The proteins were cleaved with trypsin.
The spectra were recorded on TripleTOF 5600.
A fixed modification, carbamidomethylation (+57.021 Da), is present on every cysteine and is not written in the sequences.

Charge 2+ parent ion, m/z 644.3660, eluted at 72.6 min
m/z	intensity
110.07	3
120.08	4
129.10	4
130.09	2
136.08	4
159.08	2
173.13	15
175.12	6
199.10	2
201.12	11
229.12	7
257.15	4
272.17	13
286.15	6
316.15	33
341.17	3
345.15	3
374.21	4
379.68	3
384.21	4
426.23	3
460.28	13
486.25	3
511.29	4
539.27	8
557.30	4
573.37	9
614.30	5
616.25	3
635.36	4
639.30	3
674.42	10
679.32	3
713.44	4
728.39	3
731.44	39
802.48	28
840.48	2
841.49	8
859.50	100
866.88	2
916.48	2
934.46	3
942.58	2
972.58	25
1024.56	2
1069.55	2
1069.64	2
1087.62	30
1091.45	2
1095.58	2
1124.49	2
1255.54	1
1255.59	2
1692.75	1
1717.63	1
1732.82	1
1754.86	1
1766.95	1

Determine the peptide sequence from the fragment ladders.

Precursor m/z 644.3660, charge 2+, neutral mass 1286.717 Da.

Beginning at water plus a proton (19.018), read the y ions from the C-terminus:
y1 175.12: +156.10 = R
y 460.28: +285.16 = a gap consistent with E + R, or V + W
y 573.37: +113.09 = L/I
y 674.42: +101.05 = T
y 731.44: +57.02 = G
y 802.48: +71.04 = A
y 859.50: +57.02 = G
y 972.58: +113.08 = L/I
y 1087.62: +115.04 = D
End of the y ladder to MH+: 200.10 = a gap consistent with L/I + S, or T + V

We read the b series from the N-terminus, starting from a proton (1.007):
b2 201.12: +200.11 = a gap consistent with L/I + S, or T + V
b3 316.15: +115.03 = D
b5 486.25: +170.10 = a gap consistent with A + V, or G + L/I
b6 557.30: +71.05 = A

From these steps alone: [gap 200.11]DLGAGTL[gap 285.16]R. Each L may be isoleucine.

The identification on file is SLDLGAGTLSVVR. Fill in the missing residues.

SL accounts for the 200.11 gap (calc. 200.116).
SVV accounts for the 285.16 gap (calc. 285.169).
Peptide mass: 1286.719 Da (calculated).

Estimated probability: 99%
Ion assignments:
175.12	y1
460.28	y4
573.37	y5
674.42	y6
731.44	y7
802.48	y8
859.50	y9
972.58	y10
1087.62	y11
201.12	b2
316.15	b3
486.25	b5
557.30	b6
713.44	y7-H2O
841.49	y9-H2O
539.27	b6-H2O
1095.58	b12-H2O
173.13	a2
635.36	precursor-H2O^2
229.12	internal LD